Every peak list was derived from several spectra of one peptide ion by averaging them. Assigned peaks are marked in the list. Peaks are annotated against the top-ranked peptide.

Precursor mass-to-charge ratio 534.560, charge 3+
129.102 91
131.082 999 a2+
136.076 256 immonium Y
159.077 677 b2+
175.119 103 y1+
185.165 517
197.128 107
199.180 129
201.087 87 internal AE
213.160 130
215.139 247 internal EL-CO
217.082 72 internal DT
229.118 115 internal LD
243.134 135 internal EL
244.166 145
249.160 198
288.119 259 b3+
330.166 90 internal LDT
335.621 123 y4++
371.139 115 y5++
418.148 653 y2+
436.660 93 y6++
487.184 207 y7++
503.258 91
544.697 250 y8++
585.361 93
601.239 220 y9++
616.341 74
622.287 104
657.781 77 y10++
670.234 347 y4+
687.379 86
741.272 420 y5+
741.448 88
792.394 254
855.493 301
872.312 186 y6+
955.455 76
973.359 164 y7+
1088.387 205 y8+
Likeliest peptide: SAELLDTMAHDY[Phospho]R, probability 99%
PTMs: phosphorylation on Y12
Matched intensity: 71%
Cleavages seen: 10 of 12
Species: Escherichia coli
Order not shown by the fragments: S1-A2, H10-D11

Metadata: The analysed material came from Escherichia coli. Peptide fragmentation: HCD.